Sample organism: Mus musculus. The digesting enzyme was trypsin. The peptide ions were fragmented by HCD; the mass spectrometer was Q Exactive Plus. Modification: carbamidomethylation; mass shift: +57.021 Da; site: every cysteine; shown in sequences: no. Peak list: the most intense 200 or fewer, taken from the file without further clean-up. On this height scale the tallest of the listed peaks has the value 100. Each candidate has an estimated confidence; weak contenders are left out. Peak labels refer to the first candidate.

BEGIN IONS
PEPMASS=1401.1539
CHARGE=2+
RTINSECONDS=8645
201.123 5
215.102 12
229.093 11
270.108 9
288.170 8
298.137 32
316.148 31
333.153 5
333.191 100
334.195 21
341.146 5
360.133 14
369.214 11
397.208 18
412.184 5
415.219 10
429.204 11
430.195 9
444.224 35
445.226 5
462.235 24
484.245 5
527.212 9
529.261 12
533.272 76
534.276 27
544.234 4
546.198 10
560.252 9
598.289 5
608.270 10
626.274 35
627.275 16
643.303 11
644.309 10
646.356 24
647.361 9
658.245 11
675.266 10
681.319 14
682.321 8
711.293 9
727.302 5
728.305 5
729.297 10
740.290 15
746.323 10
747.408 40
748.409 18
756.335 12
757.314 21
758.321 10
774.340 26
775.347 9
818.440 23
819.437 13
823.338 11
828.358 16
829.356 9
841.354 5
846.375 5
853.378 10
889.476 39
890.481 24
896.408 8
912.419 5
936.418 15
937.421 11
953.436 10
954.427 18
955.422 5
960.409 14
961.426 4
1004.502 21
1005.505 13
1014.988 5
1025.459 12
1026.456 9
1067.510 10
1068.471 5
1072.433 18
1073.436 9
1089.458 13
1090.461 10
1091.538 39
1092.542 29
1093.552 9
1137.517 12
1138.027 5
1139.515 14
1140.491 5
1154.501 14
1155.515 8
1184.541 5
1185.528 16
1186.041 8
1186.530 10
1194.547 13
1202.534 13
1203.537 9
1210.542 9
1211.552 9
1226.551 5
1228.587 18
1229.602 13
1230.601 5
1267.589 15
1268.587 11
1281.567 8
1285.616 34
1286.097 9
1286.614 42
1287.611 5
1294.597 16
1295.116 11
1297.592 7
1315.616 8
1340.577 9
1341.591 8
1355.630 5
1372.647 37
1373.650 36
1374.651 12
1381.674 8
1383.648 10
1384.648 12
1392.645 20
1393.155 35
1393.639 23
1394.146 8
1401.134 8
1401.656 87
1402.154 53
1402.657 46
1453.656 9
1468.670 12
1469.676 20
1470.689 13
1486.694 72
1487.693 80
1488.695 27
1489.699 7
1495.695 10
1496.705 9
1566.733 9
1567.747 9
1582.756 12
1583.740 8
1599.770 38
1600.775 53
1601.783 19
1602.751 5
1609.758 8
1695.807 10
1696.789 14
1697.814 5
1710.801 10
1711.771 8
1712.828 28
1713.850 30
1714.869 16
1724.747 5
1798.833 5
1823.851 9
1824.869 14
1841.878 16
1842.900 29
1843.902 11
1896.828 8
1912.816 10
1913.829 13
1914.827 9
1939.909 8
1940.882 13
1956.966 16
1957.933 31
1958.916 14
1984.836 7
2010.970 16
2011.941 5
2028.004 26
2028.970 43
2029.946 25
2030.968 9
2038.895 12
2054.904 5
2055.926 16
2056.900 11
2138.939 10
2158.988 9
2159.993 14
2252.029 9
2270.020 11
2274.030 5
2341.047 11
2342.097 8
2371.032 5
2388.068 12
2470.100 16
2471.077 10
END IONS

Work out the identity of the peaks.
y2 +WK: 333.19
y3 +E: 462.24
y4 +A: 533.27
y5 +I: 646.36
y6 +T: 747.41
y7 +A: 818.44
y8 +A: 889.48
y9 +D: 1004.50
y10 +S: 1091.54
y11 +H: 1228.59
y12 +G: 1285.62
y13 +S: 1372.65
y14 +N: 1486.69
y15 +I: 1599.77
y20: 2158.99
b2 +VD: 215.10
b3 +T: 316.15
b4 +V: 415.22
b5 +N: 529.26
b6 +N: 643.30
b7 +M: 774.34
b9 +AD: 960.41
b10 +E: 1089.46
b11 +L: 1202.53
b12 +I: 1315.62
b18: 1912.82
b20 +AA: 2054.90
y3-H2O: 444.22
y13-NH3: 1355.63
y14-H2O: 1468.67
y14-NH3: 1469.68
y15-NH3: 1582.76
y17-NH3: 1824.87
y18-NH3: 1939.91
b3-H2O: 298.14
b4-H2O: 397.21
b6-NH3: 626.27
b7-H2O: 756.34
b7-NH3: 757.31
b8-NH3: 828.36
b10-NH3: 1072.43
b12-H2O: 1297.59
b21-NH3: 2138.94
b22-NH3: 2252.03
b24-NH3++: 1226.55
parent-NH3++: 1392.65
internal TV: 201.12
internal NN: 229.09
internal NNM: 360.13
internal DTVN: 430.20
y2 13C: 334.20
y3-H2O 13C: 445.23
y4 13C: 534.28
b6-NH3 13C: 627.28
y5 13C: 647.36
y6 13C: 748.41
b7-NH3 13C: 758.32
b7 13C: 775.35
y7 13C: 819.44
b8-NH3 13C: 829.36
y8 13C: 890.48
y9 13C: 1005.51
b10-NH3 13C: 1073.44
b10 13C: 1090.46
y10 13C: 1092.54
y10 13C2: 1093.55
b11 13C: 1203.54
y12 13C: 1286.61
y12 13C2: 1287.61
y13 13C: 1373.65
y13 13C2: 1374.65
parent-NH3++ 13C: 1393.16
y14-NH3 13C: 1470.69
y14 13C: 1487.69
y14 13C2: 1488.70
y14 13C3: 1489.70
y15 13C: 1600.78
y15 13C2: 1601.78
b18 13C: 1913.83
b18 13C2: 1914.83
y20 13C: 2159.99

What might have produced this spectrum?
VDTVNNMADELINSGHSDAATIAEWK
ID confidence: firm, 99%
Next best: -